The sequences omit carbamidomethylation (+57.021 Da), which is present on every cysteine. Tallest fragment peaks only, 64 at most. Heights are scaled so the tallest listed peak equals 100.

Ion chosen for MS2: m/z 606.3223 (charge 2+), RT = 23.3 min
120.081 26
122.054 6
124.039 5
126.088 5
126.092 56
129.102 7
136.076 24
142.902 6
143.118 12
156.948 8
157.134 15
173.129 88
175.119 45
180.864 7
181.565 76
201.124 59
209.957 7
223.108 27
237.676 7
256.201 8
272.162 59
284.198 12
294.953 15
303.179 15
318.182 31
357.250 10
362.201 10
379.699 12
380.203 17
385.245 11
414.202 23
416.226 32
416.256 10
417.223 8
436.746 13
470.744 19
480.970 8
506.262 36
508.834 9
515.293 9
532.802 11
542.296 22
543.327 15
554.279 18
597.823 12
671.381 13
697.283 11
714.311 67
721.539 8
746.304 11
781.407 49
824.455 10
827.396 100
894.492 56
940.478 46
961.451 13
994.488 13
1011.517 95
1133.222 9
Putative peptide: TVAILCNHQR (prob. 99%)
Mods: only the fixed ones
Molecular formula: C50H86N18O15S
Theoretical neutral mass: 1210.6241 Da
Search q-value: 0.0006
Protein: DNA topoisomerase 1 (TOP1, P04786)
Location: 551-560
Precursor neutral mass: 1210.630 Da
Order not shown by the fragments: T1-V2, N7-H8
What each peak is: 173.13 a2, 175.12 y1, 201.12 b2, 272.16 b3, 284.20 internal VAI, 303.18 y2, 357.25 a4, 385.25 b4, 414.20 y6^2, 470.74 y7^2, 506.26 y8^2, 554.28 y4, 697.28 y5-17, 714.31 y5, 827.40 y6, 940.48 y7, 994.49 y8-17, 1011.52 y8

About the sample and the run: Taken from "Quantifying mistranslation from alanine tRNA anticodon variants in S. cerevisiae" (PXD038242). organism=Saccharomyces cerevisiae. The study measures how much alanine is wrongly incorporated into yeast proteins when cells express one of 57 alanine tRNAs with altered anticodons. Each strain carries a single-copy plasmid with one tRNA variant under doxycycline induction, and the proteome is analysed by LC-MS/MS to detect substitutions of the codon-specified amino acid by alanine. Conditions of this sample: material: cells; medium: medium lacking leucine and uracil. The peptides result from digestion with trypsin. The peptide ions were fragmented by HCD; the mass spectrometer was Orbitrap Eclipse.